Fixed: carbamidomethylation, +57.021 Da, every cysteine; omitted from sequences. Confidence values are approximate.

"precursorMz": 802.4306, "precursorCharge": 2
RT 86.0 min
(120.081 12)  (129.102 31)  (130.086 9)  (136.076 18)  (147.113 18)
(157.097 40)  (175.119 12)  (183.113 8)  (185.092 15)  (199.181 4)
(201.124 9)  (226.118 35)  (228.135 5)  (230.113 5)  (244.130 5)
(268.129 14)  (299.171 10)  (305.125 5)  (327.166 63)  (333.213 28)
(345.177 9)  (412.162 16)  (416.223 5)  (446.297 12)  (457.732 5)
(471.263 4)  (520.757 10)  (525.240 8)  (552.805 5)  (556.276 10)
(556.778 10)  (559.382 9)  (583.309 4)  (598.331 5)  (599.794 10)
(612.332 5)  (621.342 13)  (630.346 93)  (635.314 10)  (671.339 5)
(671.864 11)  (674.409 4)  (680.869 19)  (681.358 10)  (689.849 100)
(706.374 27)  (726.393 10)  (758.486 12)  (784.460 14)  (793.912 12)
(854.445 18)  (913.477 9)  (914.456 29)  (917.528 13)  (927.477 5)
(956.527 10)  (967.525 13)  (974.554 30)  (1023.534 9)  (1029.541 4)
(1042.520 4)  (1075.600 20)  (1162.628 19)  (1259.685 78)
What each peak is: 129.102 is a1+, 130.086 is y1-NH3+, 147.113 is y1+, 157.097 is b1+, 183.113 is int(IS-H2O), 185.092 is int(PS), 201.124 is int(IS), 226.118 is b2-H2O+, 244.130 is b2+, 327.166 is b3-H2O+, 333.213 is y3+, 345.177 is b3+, 446.297 is y4+, 559.382 is y5+, 621.342 is y13-H2O++, 630.346 is y13++, 671.864 is y14-H2O++, 674.409 is y6+, 680.869 is y14++, 793.912 is parent-NH3++, 917.528 is y9+, 974.554 is y10+, 1075.600 is y11+, 1162.628 is y12+, 1259.685 is y13+
Hits:
1. [Carbamyl]-LSTPSTGGSVDIISVK 0.99
Modified residues: carbamylation on the N-terminus
Mass error: +0.1 ppm
Intensity explained: 56%
Backbone bonds with an ion: 12 of 15
From protein: Nucleosome-remodeling factor subunit BPTF (BPTF, Q12830)
Measured neutral mass: 1602.847 Da
Stretches of unproven order: G8-V10, S14-V15

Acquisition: The sample was prepared from Homo sapiens. Sample conditions: strain: U2OS; treatment: hydroxyurea; time: 2 h; extract: His10-SUMO-2 conjugate purification (denaturing). Digestion: trypsin. How were the ions fragmented? By HCD.